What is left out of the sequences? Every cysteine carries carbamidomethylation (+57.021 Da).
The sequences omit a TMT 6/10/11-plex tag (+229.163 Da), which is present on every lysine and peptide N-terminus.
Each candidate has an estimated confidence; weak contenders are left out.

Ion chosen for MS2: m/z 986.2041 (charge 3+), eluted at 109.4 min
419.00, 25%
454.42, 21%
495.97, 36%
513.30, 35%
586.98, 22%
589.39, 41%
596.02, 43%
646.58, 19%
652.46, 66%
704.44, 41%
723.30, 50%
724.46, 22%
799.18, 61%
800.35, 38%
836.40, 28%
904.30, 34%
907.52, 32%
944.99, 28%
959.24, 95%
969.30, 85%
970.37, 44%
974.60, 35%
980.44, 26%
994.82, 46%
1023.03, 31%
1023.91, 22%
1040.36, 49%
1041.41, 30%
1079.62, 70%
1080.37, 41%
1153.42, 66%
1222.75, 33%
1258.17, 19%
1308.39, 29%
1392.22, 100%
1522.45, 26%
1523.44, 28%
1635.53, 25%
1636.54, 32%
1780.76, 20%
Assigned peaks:
m/z 799.18: y6
m/z 969.30: y8 +GI
m/z 1040.36: y9 +A
m/z 589.39: y10++ +H
m/z 646.58: y11++ +D
m/z 704.44: y12++ +D
m/z 1522.45: y13 +D
m/z 1635.53: y14 +L
m/z 974.60: y17++ +VTI
m/z 1222.75: y22++
m/z 1258.17: y23++ +A
m/z 513.30: b3 +LVA
m/z 723.30: b5 +PL
m/z 836.40: b6 +L
m/z 419.00: b6++
m/z 907.52: b7 +A
m/z 454.42: b7++
m/z 959.24: b16++
m/z 994.82: b17++ +A
m/z 1023.03: b18++ +G
m/z 1079.62: b19++ +I
m/z 1153.42: b20++ +F
m/z 1392.22: b24++
m/z 724.46: b5 iso1
m/z 800.35: y6 iso1
m/z 970.37: y8 iso1
m/z 1041.41: y9 iso1
m/z 1523.44: y13 iso1
Sequences that fit: {"LVAPLLATVTILDDDHAGIFSFQDR": "99%"}
Calculated mass: 2955.5909 Da | Backbone bonds with an ion: 17 of 24 | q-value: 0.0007 | Order taken from the database: L1-V2, P4-L5, V9-I11, S21-D24

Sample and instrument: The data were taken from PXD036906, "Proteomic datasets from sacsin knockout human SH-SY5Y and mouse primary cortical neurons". Taxonomy: Mus musculus. The peptides result from digestion with trypsin. Precursors were fragmented using CID. The fragment scans are low resolution (about ±0.5 m/z).